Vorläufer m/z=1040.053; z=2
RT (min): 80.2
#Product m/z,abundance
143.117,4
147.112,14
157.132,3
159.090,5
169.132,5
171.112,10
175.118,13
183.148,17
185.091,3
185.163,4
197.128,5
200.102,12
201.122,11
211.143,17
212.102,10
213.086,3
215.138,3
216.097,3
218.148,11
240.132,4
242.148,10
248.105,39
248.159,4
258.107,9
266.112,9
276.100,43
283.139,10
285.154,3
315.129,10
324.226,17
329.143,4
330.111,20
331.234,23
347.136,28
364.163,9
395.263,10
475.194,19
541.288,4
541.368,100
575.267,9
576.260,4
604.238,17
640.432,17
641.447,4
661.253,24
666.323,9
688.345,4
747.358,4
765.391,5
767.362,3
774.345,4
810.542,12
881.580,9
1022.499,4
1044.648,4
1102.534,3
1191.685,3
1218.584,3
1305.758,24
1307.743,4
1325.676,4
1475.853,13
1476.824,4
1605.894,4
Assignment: [Carbamidomethyl]-M[Oxidation]AAQEGIGGFYAGLVPILAK [75%]
Precursor neutral mass: 2078.091 Da
Fragment ions:
- y5, 541.368
- b2, 276.100
- a2, 248.105
- b3, 347.136
- b6, 661.253
- y13, 1305.758
- y3, 331.234
- b4, 475.194
- int. PIL, 324.226
- int. PI, 211.143
- y6, 640.432
- int. PI-CO, 183.148
- b5, 604.238
- y1, 147.112
- y15, 1475.853
- y8, 810.542
- int. AQ, 200.102
- y2, 218.148
- y2-NH3, 201.122
- int. GI, 171.112
- int. PILA, 395.263
- int. AGL, 242.148
- b2-CH4SO, 212.102
- b3-CH4SO, 283.139
- int. QEG, 315.129
- y9, 881.580
- int. QE, 258.107
- int. VP-CO, 169.132
- int. VP, 197.128
- int. GI-CO, 143.117
- b7, 774.345
- y10, 1044.648
- int. AQE, 329.143
- int. GIGG, 285.154
- b8-CH4SO, 767.362

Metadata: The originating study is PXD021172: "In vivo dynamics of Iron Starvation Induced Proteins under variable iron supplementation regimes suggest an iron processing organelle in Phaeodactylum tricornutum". Sample origin: Phaeodactylum tricornutum. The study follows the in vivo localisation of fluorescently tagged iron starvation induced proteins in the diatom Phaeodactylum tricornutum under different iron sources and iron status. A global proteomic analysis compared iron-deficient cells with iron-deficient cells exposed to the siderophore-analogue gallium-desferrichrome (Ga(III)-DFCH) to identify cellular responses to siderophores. Recorded for this sample: material: cells. enzyme=trypsin. Which instrument? Q Exactive Plus.